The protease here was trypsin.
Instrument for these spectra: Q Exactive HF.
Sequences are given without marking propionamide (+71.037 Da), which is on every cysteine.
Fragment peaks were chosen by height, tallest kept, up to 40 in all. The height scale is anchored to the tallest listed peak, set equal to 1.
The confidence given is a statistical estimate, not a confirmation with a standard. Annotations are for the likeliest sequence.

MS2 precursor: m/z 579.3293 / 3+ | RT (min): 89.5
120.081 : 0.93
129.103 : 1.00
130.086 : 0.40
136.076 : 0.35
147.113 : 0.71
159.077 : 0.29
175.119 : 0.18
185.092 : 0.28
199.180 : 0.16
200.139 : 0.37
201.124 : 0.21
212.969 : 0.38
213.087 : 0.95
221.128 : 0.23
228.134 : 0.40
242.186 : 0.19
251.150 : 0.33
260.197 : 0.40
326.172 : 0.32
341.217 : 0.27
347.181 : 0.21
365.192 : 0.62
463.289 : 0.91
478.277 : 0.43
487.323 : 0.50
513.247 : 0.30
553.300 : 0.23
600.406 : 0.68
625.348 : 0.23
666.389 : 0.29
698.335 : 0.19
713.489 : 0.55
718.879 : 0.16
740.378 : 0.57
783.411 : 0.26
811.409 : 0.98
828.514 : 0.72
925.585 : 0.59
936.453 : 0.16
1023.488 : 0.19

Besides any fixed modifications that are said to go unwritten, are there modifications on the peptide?
No, there is none to report.

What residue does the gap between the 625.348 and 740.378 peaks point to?
Taking the difference yields 115.030, in agreement with aspartate (D), residue mass 115.027.

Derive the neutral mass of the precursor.
The m/z less the proton mass (1.00728), all multiplied by 3, is 1734.966 Da.

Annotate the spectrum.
{"147.113": "y1", "260.197": "y2", "487.323": "y4", "600.406": "y5", "713.489": "y6", "828.514": "y7", "463.289": "y8++", "228.134": "b2", "365.192": "b3", "478.277": "b4", "625.348": "b5", "740.378": "b6", "811.409": "b7", "1023.488": "b9", "129.103": "y1-H2O", "130.086": "y1-NH3", "242.186": "y2-H2O", "347.181": "b3-H2O", "200.139": "a2", "783.411": "a7", "185.092": "internal-PD-CO", "213.087": "internal-PD", "251.150": "internal-IH", "326.172": "internal-PDL", "341.217": "internal-LIN", "513.247": "internal-HLFD", "553.300": "internal-PDLIN", "120.081": "Imm-F"}

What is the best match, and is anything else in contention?
NIHLFDAPDLINILK (confidence 99%)

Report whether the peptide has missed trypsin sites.
No missed sites.